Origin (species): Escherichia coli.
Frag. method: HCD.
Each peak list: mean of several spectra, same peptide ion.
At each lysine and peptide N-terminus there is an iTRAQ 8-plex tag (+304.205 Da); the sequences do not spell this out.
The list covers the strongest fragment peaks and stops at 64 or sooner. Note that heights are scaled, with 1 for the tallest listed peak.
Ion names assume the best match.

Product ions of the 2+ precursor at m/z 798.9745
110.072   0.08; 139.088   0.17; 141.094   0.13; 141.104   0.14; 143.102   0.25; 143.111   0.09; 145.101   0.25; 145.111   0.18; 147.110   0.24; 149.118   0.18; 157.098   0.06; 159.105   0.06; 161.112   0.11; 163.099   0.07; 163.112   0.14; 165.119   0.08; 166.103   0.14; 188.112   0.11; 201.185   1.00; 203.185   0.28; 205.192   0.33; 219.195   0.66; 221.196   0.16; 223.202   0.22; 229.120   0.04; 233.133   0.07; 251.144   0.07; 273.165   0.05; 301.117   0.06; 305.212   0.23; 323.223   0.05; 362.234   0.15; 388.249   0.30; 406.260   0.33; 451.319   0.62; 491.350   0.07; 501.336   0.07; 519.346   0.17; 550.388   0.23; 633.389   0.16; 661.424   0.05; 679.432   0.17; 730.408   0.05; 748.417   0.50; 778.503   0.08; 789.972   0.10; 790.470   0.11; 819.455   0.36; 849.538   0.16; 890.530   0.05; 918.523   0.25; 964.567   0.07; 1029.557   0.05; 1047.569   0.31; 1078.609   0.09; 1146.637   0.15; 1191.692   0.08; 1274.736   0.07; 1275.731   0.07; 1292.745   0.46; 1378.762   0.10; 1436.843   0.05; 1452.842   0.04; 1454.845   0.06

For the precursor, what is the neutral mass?
1595.934 Da. Working: subtract the proton mass 1.00728 from the m/z, then multiply by 2.

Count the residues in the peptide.
9 amino acid residues.

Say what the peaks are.
451.32 y1 +K, 550.39 y2 +V, 679.43 y3 +E, 778.50 y4 +V, 849.54 y5 +A, 964.57 y6 +D, 1078.61 y7 +N, 1191.69 y8 +L, 406.26 b1 +T, 519.35 b2 +L, 633.39 b3 +N, 748.42 b4 +D, 819.46 b5 +A, 918.52 b6 +V, 1047.57 b7 +E, 1146.64 b8 +V, 661.42 y3-H2O, 501.34 b2-H2O, 730.41 b4-H2O, 1029.56 b7-H2O, 491.35 a2, 890.53 a6, 789.97 precursor-H2O 2+, 790.47 precursor-NH3 2+, 301.12 internal NDA, 305.21 cleaved tag

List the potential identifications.
TLNDAVEVK - high, 99%

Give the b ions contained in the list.
b1, b2, b3, b4, b5, b6, b7 and b8.